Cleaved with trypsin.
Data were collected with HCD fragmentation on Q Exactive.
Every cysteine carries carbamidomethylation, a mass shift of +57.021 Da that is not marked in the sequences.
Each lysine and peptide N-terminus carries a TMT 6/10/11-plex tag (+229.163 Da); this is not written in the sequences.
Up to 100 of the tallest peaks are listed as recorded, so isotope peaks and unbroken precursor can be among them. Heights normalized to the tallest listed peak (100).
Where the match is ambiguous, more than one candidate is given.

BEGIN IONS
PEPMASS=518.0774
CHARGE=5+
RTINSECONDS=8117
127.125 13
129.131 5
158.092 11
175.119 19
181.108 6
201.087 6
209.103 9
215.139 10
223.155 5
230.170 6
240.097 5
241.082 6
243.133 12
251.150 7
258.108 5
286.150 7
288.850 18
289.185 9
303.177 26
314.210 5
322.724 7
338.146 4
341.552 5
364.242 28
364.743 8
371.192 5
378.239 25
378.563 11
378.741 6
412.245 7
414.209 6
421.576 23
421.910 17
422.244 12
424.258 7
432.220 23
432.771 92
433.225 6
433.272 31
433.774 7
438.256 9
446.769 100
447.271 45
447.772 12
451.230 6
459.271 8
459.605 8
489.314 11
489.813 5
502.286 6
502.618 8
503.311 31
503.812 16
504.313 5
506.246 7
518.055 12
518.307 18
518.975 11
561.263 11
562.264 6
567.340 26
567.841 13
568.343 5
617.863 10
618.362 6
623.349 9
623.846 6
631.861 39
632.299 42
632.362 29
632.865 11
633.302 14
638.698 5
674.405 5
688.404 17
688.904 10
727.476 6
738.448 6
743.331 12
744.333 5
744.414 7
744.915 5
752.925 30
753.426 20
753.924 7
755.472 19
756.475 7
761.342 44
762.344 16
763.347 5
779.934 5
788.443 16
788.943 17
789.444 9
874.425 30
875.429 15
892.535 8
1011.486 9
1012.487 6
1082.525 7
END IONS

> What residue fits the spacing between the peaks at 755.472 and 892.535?
The gap comes to 137.063. The residue that fits is histidine (H), residue mass 137.059.

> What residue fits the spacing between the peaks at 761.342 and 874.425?
Between the peaks lies a gap of 113.083, matching leucine or isoleucine (L/I), for which the residue mass is 113.084.

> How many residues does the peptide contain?
Number of residues: 20.

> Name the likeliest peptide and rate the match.
RLQQHIQELEAHLEAEEGAR, 99%

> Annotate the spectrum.
446.769 b5(2+), 447.271 b5(2+)+i, 761.342 y7, 632.299 y6, 631.861 b8(2+), 503.311 b6(2+), 752.925 b10(2+), 874.425 y8, 632.362 b8(2+)+i, 303.177 y3, 567.340 b7(2+), 378.239 b4(2+), 432.220 y4, 421.576 b8(3+), 753.426 b10(2+)+i, 755.472 b4, 175.119 y1, 788.943 b11(2+)+i, 688.404 b9(2+), 421.910 b8(3+)+i, 762.344 y7+i, 788.443 b11(2+), 503.812 b6(2+)+i, 875.429 y8+i, 633.302 y6+i, 127.125 tag reporter, 567.841 b7(2+)+i, 422.244 b8(3+)+2i, 243.133 int EL, 743.331 y7-H2O, 447.772 b5(2+)+2i, 561.263 y5, 632.865 b8(2+)+2i, 158.092 y1-NH3, 378.563 b7(3+), 688.904 b9(2+)+i, 215.139 int EL-CO, 1011.486 y9, 623.349 b8-NH3(2+), 789.444 b11(2+)+2i, 209.103 int AH, 438.256 b5-NH3(2+), 459.271 b9(3+), 459.605 b9(3+)+i, 502.618 b10(3+)+i, 892.535 b5, 506.246 y9(2+), 1082.525 y10, 756.475 b4+i, 753.924 b10(2+)+2i, 251.150 int HI, 744.414 b10-NH3(2+), 286.150 y3-NH3, 181.108 int AH-CO, 433.225 y4+i, 378.741 b4(2+)+i, 502.286 b10(3+), 414.209 y4-H2O, 1012.487 y9+i, 230.170 tag ion, 562.264 y5+i, 451.230 int LEAH, 727.476 a4, 623.846 b8-NH3(2+)+i, 201.087 int EA, 738.448 b4-NH3, 223.155 int HI-CO, 314.210 b3(2+), 258.108 int QE, 568.343 b7(2+)+2i, 129.131 tag reporter, 240.097 int QE-H2O, 371.192 int IQE, 504.313 b6(2+)+2i, 744.333 y7-H2O+i, 744.915 b10-NH3(2+)+i, 779.934 b11-NH3(2+), 763.347 y7+2i, 338.146 int EAH